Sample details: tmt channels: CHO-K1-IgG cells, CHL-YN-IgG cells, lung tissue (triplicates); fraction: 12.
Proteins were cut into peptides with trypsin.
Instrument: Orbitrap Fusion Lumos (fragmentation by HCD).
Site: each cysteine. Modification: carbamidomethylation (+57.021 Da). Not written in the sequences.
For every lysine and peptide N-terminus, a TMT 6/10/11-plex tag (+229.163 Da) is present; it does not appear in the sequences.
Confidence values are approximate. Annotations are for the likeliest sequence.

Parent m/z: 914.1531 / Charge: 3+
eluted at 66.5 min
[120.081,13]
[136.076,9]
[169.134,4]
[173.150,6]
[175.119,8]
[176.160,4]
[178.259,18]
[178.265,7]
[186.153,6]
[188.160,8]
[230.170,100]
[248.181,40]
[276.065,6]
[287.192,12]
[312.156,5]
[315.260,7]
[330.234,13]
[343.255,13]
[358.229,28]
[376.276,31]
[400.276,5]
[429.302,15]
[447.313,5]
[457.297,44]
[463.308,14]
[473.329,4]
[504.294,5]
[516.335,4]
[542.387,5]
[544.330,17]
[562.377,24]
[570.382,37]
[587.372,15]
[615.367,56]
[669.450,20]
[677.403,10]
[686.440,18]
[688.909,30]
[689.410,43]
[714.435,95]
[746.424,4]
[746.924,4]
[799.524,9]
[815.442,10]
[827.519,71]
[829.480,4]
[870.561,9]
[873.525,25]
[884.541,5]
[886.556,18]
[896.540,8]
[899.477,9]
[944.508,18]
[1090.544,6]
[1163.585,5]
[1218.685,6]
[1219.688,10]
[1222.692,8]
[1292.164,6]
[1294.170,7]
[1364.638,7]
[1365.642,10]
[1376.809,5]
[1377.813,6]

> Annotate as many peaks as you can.
376.276 = y1 +K; 463.308 = y2 +S; 562.377 = y3 +V; 677.403 = y4 +D; 873.525 = y6 +PV; 1376.809 = y10; 688.909 = y10²⁺; 746.424 = y11²⁺ +N[Deamidated]; 287.192 = b1 +G; 358.229 = b2 +A; 457.297 = b3 +V; 570.382 = b4 +L; 669.450 = b5 +V; 829.480 = b6 +C; 944.508 = b7 +D; 1364.638 = b11; 330.234 = a2; 429.302 = a3; 542.387 = a4; 312.156 = internal-PVD; 504.294 = internal-FLSR; 120.081 = F immonium; 230.170 = tag ion; 689.410 = y10²⁺+i; 746.924 = y11²⁺+i; 1365.642 = b11+i; 1377.813 = y10+i

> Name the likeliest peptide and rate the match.
GAVLVCDMSSN[Deamidated]FLSRPVDVSK - 0.99